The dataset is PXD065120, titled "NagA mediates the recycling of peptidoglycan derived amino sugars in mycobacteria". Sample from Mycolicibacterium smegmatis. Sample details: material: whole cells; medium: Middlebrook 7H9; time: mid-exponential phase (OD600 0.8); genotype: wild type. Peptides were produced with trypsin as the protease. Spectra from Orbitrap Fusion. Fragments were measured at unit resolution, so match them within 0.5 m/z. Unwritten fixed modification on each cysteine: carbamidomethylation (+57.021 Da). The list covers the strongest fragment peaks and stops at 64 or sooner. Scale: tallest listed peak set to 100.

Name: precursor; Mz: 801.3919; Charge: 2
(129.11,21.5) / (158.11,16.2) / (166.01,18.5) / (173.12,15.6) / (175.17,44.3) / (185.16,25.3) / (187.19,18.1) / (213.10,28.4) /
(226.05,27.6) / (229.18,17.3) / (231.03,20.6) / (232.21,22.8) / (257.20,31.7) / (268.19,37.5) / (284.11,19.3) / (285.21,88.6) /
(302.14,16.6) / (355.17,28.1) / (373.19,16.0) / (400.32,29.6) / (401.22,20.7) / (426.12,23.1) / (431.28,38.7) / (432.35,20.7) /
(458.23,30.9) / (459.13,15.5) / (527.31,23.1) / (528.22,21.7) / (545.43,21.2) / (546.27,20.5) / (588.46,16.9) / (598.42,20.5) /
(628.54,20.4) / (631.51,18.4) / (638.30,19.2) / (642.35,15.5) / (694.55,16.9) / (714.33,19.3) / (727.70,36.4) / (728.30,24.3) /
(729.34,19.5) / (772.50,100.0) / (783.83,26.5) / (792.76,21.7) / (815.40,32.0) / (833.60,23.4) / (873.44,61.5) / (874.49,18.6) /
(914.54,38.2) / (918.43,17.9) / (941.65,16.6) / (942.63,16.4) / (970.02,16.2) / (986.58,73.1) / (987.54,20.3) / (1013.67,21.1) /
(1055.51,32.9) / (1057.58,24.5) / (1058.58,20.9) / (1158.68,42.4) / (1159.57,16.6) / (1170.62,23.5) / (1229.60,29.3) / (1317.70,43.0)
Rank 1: AATEATALTPEDAANR
Reliability: almost certain
Monoisotopic mass: 1600.7693 Da | Explained intensity: 36% | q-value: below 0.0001 | Neutral mass: 1600.769 Da
Fragment assignments: [(772.50, "y7"), (986.58, "y9"), (873.44, "y8"), (175.17, "y1"), (1158.68, "y11"), (431.28, "y4"), (1229.60, "y12"), (355.17, "b4-H2O"), (1057.58, "y10"), (527.31, "b6-H2O"), (545.43, "b6"), (1058.58, "y10 iso1"), (598.42, "b7-H2O"), (546.27, "y5"), (987.54, "y9 iso1"), (874.49, "y8 iso1"), (1159.57, "y11 iso1"), (158.11, "y1-NH3"), (373.19, "b4")]